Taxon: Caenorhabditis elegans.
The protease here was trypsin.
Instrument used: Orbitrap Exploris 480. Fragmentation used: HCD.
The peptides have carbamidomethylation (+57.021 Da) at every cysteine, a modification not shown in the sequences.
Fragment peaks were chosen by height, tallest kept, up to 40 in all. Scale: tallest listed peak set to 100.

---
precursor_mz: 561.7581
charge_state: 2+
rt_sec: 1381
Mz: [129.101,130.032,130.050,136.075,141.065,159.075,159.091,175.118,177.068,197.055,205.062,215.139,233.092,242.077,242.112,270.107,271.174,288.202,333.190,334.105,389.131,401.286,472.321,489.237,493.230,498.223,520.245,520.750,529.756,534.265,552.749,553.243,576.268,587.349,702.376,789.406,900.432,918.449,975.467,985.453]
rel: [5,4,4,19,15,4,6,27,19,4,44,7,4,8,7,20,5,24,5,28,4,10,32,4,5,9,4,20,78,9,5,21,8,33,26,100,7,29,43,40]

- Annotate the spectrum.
  175.118 → y1 +R
288.202 → y2 +L
401.286 → y3 +I
472.321 → y4 +A
587.349 → y5 +D
702.376 → y6 +D
789.406 → y7 +S
918.449 → y8 +E
975.467 → y9 +G
205.062 → b2 +M[Oxidation]G
334.105 → b3 +E
271.174 → y2-NH3
900.432 → y8-H2O
141.065 → b2-CH4SO
270.107 → b3-CH4SO
177.068 → a2
529.756 → prec-CH4SO^2+
552.749 → prec-H2O^2+
553.243 → prec-NH3^2+
389.131 → GESD internal

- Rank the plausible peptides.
  M[Oxidation]GESDDAILR [0.99]

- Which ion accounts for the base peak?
  The annotation at m/z 789.406 is y7, which stands for the last 7 residues (SDDAILR), charge 1+.

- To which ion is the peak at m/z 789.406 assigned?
  It is y7 at m/z 789.406: the last 7 residues (SDDAILR), charge 1+.

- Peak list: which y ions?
  y1, y2, y3, y4, y5, y6, y7, y8 and y9.

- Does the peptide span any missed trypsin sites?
  Zero missed sites.